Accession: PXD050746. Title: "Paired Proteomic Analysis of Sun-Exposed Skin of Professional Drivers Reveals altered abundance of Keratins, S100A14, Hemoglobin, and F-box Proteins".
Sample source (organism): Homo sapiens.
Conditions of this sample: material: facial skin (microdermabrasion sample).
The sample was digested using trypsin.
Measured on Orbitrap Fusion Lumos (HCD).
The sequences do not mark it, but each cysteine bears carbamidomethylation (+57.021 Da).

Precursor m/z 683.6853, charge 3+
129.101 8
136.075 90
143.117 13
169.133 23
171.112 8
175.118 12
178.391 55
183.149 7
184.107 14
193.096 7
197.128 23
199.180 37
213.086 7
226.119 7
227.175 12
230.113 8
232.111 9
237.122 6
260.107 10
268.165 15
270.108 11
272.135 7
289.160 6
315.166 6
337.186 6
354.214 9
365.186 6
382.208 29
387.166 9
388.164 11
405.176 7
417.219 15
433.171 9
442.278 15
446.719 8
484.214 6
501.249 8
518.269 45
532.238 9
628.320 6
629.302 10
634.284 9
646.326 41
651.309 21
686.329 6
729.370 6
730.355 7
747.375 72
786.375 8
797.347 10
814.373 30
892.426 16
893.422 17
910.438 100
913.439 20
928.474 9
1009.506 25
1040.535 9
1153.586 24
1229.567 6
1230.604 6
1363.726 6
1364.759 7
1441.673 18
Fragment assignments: y1 +R 175.118, y2 +N 289.160, y3 +Q 417.219, y4 +T 518.269, y5 +Q 646.326, y6 +T 747.375, y7 +Y 910.438, y8 +V 1009.506, y12 1441.673, b2 +LL 227.175, b10 1040.535, y2-NH3 272.135, y4-NH3 501.249, y5-H2O 628.320, y5-NH3 629.302, y6-H2O 729.370, y6-NH3 730.355, y6-H2O²⁺ 365.186, y7-H2O 892.426, y7-NH3 893.422, y7-H2O²⁺ 446.719, a2 199.180, int. VA-CO 143.117, int. PV-CO 169.133, int. VA 171.112, int. PV 197.128, int. PD 213.086, int. TQ 230.113, int. PVA 268.165, int. PDG 270.108, int. PVAN 382.208, int. PDGY 433.171, int. PDGYV 532.238, immonium Y 136.075
Match: LLPVANPDGYVYTQTQNR
Certainty: very strong, 99%
Could also be: -
Molecular formula: C91H141N25O29 | Mass error: +0.7 ppm | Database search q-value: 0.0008 | Species: Homo sapiens | Order not shown by the fragments: P3-N6, P7-Y10